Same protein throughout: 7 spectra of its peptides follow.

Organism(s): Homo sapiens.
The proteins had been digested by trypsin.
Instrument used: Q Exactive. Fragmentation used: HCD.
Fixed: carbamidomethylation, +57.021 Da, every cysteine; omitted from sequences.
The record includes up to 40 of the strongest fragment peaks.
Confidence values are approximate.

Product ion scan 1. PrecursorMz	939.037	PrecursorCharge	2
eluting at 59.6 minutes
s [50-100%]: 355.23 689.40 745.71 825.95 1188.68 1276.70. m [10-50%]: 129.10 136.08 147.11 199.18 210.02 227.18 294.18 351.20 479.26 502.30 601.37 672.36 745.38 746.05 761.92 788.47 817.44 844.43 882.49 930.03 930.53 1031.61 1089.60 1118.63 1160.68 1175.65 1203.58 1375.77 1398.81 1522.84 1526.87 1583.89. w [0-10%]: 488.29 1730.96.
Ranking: {"LLQFVTGSSRVPLQGFK": "99%"}
Ion assignments: 147.11: y1, 294.18: y2, 351.20: y3, 479.26: y4, 689.40: y6, 788.47: y7, 1031.61: y9, 1118.63: y10, 1175.65: y11, 1276.70: y12, 1375.77: y13, 1522.84: y14, 761.92: y14++, 825.95: y15++, 882.49: y16++, 227.18: b2, 355.23: b3, 502.30: b4, 601.37: b5, 1089.60: b10, 1188.68: b11, 1398.81: b13, 1526.87: b14, 1583.89: b15, 1730.96: b16, 129.10: y1-H2O, 817.44: y15-NH3++, 199.18: a2, 1160.68: a11, 930.03: parent-H2O++, 930.53: parent-NH3++, 488.29: internal-LQFV

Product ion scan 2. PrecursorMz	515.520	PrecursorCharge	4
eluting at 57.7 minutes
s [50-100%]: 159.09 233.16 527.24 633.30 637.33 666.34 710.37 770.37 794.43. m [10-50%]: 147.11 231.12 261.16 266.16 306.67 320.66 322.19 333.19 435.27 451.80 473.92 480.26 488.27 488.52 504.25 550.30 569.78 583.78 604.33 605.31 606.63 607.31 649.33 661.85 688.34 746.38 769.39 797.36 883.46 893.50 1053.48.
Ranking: {"LKHCTPDSNIVKWFWK": "99%"}
Ion assignments: 147.11: y1, 333.19: y2, 480.26: y3, 666.34: y4, 794.43: y5, 893.50: y6, 604.33: y9++, 661.85: y10++, 710.37: y11++, 473.92: y11+++, 606.63: y14+++, 649.33: y15+++, 320.66: b5++, 1053.48: b9, 527.24: b9++, 583.78: b10++, 159.09: imm W
Another precursor seems to contribute: ARFEELCSDLFR, charge 3, m/z 514.92; its peaks: 322.19: y2, 435.27: y3, 504.25: b4, 550.30: y4, 633.30: b5, 637.33: y5, 746.38: b6, 797.36: y6

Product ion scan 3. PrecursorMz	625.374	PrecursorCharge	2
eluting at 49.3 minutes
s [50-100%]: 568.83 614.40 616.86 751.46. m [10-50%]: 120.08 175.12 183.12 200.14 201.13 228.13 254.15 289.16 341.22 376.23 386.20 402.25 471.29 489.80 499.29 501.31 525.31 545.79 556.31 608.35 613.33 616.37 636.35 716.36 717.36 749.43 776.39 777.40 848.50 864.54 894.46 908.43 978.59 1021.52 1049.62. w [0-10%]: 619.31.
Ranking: {"LSANLHLVLNR": "99%"}
Ion assignments: 289.16: y2, 402.25: y3, 501.31: y4, 751.46: y6, 376.23: y6++, 864.54: y7, 978.59: y8, 489.80: y8++, 1049.62: y9, 525.31: y9++, 568.83: y10++, 201.13: b2, 386.20: b4, 499.29: b5, 636.35: b6, 749.43: b7, 848.50: b8, 254.15: b3-H2O, 619.31: b6-NH3, 471.29: a5, 608.35: a6, 616.37: parent-H2O++, 616.86: parent-NH3++
Another precursor seems to contribute: NILMYGPPGTGK, charge 2, m/z 624.33; its peaks: 228.13: b2, 341.22: b3, 556.31: y6, 613.33: y7, 776.39: y8

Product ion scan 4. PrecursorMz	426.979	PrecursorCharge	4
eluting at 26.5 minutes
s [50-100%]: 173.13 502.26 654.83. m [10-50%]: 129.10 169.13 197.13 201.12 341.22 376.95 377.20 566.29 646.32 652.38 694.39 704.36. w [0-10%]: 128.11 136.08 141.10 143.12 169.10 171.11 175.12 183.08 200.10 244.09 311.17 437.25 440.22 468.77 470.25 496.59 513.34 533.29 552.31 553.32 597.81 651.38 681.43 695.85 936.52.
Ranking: {"SIPVNEENKKEYVR": "99%"}
Ion assignments: 175.12: y1, 437.25: y3, 566.29: y4, 694.39: y5, 936.52: y7, 468.77: y7++, 533.29: y8++, 597.81: y9++, 654.83: y10++, 704.36: y11++, 502.26: y12+++, 376.95: y12++++, 201.12: b2, 646.32: y10-NH3++, 695.85: y11-NH3++, 173.13: a2, 169.13: internal-PV-CO, 197.13: internal-PV, 244.09: internal-NE, 311.17: internal-PVN, 136.08: imm Y, 377.20: y12++++ iso1

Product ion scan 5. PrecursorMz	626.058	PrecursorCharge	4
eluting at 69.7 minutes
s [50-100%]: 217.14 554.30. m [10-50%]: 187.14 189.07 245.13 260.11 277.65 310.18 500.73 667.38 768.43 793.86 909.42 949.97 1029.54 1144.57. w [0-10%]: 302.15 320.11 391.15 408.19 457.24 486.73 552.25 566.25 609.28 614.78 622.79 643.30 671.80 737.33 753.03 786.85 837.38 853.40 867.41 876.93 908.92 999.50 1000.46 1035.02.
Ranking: {"IMGMAVFHGHYIDGGFTLPFYK": "99%"}
Ion assignments: 310.18: y2, 457.24: y3, 554.30: y4, 277.65: y4++, 667.38: y5, 768.43: y6, 1029.54: y9, 1144.57: y10, 949.97: y16++, 999.50: y17++, 1035.02: y18++, 753.03: y20+++, 245.13: b2, 302.15: b3, 622.79: b11++, 793.86: b15++, 908.92: b17-H2O++, 217.14: a2, 189.07: internal-MG, 260.11: internal-GMA, 320.11: internal-MGM, 391.15: internal-MGMA, 408.19: internal-PFY, 909.42: b17-H2O++ iso1

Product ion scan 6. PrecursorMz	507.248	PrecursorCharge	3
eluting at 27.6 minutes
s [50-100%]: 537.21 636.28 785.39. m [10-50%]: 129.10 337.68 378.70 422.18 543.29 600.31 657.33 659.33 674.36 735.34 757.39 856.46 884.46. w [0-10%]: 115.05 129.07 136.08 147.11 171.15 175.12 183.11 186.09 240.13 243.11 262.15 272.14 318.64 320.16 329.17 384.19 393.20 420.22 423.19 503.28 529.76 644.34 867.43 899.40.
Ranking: {"DRIGTGGQVVDCSR": "99%"}
Ion assignments: 175.12: y1, 262.15: y2, 422.18: y3, 537.21: y4, 636.28: y5, 318.64: y5++, 735.34: y6, 272.14: b2, 543.29: b5, 600.31: b6, 657.33: b7, 329.17: b7++, 785.39: b8, 393.20: b8++, 884.46: b9, 320.16: b7-H2O++, 384.19: b8-H2O++, 867.43: b9-NH3, 757.39: a8, 856.46: a9, 115.05: internal-GG, 186.09: internal-GQ, 243.11: internal-GGQ

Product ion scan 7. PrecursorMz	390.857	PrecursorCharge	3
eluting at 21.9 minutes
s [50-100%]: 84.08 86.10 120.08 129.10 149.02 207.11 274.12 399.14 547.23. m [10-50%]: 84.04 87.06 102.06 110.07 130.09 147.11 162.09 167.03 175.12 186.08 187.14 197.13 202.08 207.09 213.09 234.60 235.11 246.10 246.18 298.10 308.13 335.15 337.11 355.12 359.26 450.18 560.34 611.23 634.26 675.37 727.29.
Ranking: {"HCTPDSNIVK": "99%"}
Ion assignments: 147.11: y1, 246.18: y2, 359.26: y3, 560.34: y5, 675.37: y6, 298.10: b2, 399.14: b3, 611.23: b5, 129.10: y1-H2O, 130.09: y1-NH3, 84.08: imm K-NH3, 86.10: imm L/I, 87.06: imm N, 110.07: imm H

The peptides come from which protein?
E3 ubiquitin-protein ligase SMURF2 (SMURF2, Q9HAU4).

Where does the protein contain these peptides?
DRIGTGGQVVDCSR (140-153), LSANLHLVLNR (330-340), IMGMAVFHGHYIDGGFTLPFYK (489-510), SIPVNEENKKEYVR (570-583), LKHCTPDSNIVKWFWK (643-658), HCTPDSNIVK (645-654), LLQFVTGSSRVPLQGFK (671-687).

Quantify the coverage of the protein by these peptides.
Residues covered: 94; residues in the protein: 748; coverage: 13%.